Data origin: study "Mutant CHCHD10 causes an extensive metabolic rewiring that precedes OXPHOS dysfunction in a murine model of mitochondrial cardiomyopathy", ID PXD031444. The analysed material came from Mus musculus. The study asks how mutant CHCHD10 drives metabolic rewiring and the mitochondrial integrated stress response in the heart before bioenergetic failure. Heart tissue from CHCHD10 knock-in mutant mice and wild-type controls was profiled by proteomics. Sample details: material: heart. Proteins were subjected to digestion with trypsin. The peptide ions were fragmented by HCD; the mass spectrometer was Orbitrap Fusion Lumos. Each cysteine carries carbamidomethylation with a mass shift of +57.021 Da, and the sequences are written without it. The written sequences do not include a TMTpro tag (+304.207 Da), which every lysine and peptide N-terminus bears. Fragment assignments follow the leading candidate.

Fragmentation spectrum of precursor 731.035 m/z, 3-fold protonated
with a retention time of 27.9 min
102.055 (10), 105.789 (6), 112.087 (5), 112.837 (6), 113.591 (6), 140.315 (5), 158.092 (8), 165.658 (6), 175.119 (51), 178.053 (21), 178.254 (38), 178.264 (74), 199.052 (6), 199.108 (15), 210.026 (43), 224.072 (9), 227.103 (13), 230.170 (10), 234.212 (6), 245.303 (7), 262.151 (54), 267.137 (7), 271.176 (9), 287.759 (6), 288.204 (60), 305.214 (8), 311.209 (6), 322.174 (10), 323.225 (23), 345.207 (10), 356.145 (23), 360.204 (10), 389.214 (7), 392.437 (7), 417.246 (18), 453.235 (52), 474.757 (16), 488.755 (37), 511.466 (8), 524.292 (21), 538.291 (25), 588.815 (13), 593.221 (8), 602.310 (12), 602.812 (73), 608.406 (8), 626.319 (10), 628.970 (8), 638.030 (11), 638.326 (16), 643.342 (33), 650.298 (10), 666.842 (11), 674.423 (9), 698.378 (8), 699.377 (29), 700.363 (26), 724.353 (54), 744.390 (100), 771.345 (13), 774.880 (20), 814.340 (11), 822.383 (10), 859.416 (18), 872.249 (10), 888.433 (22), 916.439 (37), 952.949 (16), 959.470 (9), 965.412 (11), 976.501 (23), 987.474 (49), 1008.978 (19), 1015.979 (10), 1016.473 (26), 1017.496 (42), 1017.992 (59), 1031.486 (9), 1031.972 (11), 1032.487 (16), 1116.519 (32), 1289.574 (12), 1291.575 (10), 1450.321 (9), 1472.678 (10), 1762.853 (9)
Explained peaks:
ion	m/z
immonium E	102.055
immonium R-NH3	112.087
y_1-NH3	158.092
y_1	175.119
internal TP	199.108
internal PE	227.103
y_2-NH3	271.176
y_2	288.204
cleaved tag	305.214
y_5 2+	322.174
internal PEE	356.145
b_3 2+	360.204
y_3	417.246
b_5 2+	453.235
b_6 2+	488.755
b_7 2+	538.291
b_8 2+	602.812
y_5-NH3	626.319
b_9 2+	638.326
y_5	643.342
b_10 2+	666.842
b_11 2+	724.353
y_6	744.390
b_12 2+	774.880
y_7	859.416
b_5-NH3	888.433
y_8	916.439
b_6-NH3	959.470
b_6	976.501
y_9	987.474
y_10	1116.519
y_14	1472.678
Sequences that fit:
* REEGEAVEAGDTPEELR, 99%
Molecular formula: C84[13C]7H148N24[15N]2O36
Monoisotopic mass: 2190.0725 Da
Explained intensity: 50%
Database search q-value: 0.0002
Taxon: Mus musculus
Residues the ladder does not order: R1-E3, G4-E5, P13-E14